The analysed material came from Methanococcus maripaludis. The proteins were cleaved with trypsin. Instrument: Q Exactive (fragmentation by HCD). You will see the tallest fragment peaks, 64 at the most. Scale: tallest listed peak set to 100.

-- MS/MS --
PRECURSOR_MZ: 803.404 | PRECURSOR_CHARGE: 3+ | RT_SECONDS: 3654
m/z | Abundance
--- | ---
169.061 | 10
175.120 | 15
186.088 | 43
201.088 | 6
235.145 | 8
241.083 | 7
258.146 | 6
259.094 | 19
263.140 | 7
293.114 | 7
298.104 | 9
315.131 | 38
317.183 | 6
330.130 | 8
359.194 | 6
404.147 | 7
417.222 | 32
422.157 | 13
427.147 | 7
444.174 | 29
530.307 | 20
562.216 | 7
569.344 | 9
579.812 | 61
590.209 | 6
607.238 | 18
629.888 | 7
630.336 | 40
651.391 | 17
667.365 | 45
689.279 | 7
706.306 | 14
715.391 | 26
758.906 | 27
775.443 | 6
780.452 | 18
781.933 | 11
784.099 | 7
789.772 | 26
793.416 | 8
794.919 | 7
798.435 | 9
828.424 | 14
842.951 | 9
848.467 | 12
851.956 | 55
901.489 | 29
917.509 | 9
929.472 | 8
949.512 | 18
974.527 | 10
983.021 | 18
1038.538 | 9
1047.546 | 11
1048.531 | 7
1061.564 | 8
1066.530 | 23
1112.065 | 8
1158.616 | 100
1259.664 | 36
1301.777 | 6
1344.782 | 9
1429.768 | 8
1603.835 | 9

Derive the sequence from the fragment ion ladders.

The precursor at m/z 803.404 with charge 3+ has a neutral mass of 2407.190 Da.

y series, C-terminal residue first, counted from water plus a proton (19.018):
y1 175.120: +156.102 = R
y(n) 417.222: +242.102 = a mass that would fit N + Q
y(n) 530.307: +113.085 = L/I
y(n) 667.365: +137.058 = H
y(n) 780.452: +113.087 = L/I
y(n) 917.509: +137.057 = H
y(n) 974.527: +57.018 = G
y(n) 1061.564: +87.037 = S
y(n) 1158.616: +97.052 = P
y(n) 1259.664: +101.048 = T
y(n) 1429.768: +170.104 = a mass that would fit A + V, or G + L/I
y(n) 1603.835: +174.067 = a mass that would fit S + S
Last y -> MH+ (whole peptide): 804.36 = a stretch that the mass alone does not identify

b-ion ladder, read starting at the N-terminus, from a single proton (1.007):
b2 186.088: +185.081 = a mass that would fit A + N, or G + Q
b3 315.131: +129.043 = E
b4 444.174: +129.043 = E
b5 607.238: +163.064 = Y
b6 706.306: +99.068 = V

Between the cleavages of b 706.306 and y 1603.835, by the precursor mass: 99.06 = V

Partial sequence: <gap 185.081>EEYVV<gap 174.067><gap 170.104>TPSGHLHL<gap 242.102>R. L stands for leucine or isoleucine, which have the same mass.

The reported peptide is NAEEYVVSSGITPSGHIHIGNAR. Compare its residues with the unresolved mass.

Gap 185.081 -> NA (185.080)
Gap 174.067 -> SS (174.064)
Gap 170.104 -> GI (170.106)
Gap 242.102 -> GNA (242.102)
Whole peptide: calculated 2407.188 Da, measured 2407.190.

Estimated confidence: high, 99%
Peak labels:
| m/z | ion |
|---|---|
| 1158.616 | y11 |
| 579.812 | y11²⁺ |
| 851.956 | y17²⁺ |
| 667.365 | y6 |
| 186.088 | b2 |
| 630.336 | y12²⁺ |
| 315.131 | b3 |
| 1259.664 | y12 |
| 417.222 | y4 |
| 444.174 | b4 |
| 901.489 | y18²⁺ |
| 758.906 | y15²⁺ |
| 715.391 | y14²⁺ |
| 530.307 | y5 |
| 259.094 | internal EE |
| 607.238 | b5 |
| 983.021 | y19²⁺ |
| 780.452 | y7 |
| 175.120 | y1 |
| 706.306 | b6 |
| 422.157 | internal EEY |
| 1047.546 | y20²⁺ |
| 169.061 | b2-NH3 |
| 974.527 | y9 |
| 917.509 | y8 |
| 842.951 | y17-H2O²⁺ |
| 1038.538 | y20-H2O²⁺ |
| 298.104 | b3-NH3 |
| 1603.835 | y16 |
| 793.416 | y16-H2O²⁺ |
| 1429.768 | y14 |
| 235.145 | internal YV-CO |
| 1061.564 | y10 |
| 330.130 | internal AEE |
| 1112.065 | y21²⁺ |
| 293.114 | internal EY |
| 427.147 | b4-NH3 |
| 263.140 | internal YV |
| 241.083 | internal EE-H2O |
| 689.279 | b6-NH3 |
| 404.147 | internal EEY-H2O |
| 258.146 | internal SGI |
| 590.209 | b5-NH3 |
| 359.194 | internal SGIT |
| 201.088 | internal AE |